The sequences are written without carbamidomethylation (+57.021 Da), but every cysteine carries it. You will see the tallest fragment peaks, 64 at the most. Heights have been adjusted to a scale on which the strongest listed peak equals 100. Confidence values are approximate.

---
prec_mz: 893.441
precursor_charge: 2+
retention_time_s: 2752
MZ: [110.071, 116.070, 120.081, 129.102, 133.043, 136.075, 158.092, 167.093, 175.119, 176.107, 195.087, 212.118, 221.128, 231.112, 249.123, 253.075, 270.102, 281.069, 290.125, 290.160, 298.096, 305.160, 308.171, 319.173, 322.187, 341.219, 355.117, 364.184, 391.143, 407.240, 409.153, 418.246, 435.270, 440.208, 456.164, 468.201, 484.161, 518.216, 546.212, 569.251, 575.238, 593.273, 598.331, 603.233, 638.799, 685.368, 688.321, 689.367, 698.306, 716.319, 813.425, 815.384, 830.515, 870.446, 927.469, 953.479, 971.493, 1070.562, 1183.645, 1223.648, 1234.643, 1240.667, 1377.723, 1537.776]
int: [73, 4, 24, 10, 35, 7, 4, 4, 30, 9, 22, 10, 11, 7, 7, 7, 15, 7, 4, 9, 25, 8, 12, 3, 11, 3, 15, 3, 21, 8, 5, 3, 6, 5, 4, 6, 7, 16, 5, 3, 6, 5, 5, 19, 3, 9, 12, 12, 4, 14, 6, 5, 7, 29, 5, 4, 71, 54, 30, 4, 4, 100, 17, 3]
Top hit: FTCHGLVTGQSYIFR
P(correct): 99%
Modified residues: only the fixed ones; Bonds covered: 13 of 14; Protein match: Myomesin-1 (MYOM1, P52179); Protein positions: 796-810
Fragment assignments: 175.119 is y1 | 322.187 is y2 | 435.270 is y3 | 598.331 is y4 | 685.368 is y5 | 813.425 is y6 | 870.446 is y7 | 971.493 is y8 | 1070.562 is y9 | 1183.645 is y10 | 1240.667 is y11 | 1377.723 is y12 | 689.367 is y12^2 | 249.123 is b2 | 409.153 is b3 | 546.212 is b4 | 603.233 is b5 | 716.319 is b6 | 815.384 is b7 | 158.092 is y1-NH3 | 305.160 is y2-NH3 | 418.246 is y3-NH3 | 953.479 is y8-H2O | 1223.648 is y11-NH3 | 231.112 is b2-H2O | 391.143 is b3-H2O | 698.306 is b6-H2O | 221.128 is a2 | 518.216 is a4 | 575.238 is a5 | 688.321 is a6 | 167.093 is int HG-CO | 195.087 is int HG | 270.102 is int CH-CO | 298.096 is int CH | 308.171 is int HGL | 355.117 is int CHG | 364.184 is int SYI | 407.240 is int HGLV | 456.164 is int TCHG | 468.201 is int CHGL | 110.071 is imm. H | 120.081 is imm. F | 133.043 is imm. C(cam) | 136.075 is imm. Y

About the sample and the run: Organism of origin: Homo sapiens. Sample details: clinical group: histologically normal; time: adult; material: esophagus; extract: SDS-PAGE gel protein fractionation; method: gel fractionation, LTQ Orbitrap Velos; fraction: 22. The peptides result from digestion with trypsin. Fragmentation was done with HCD.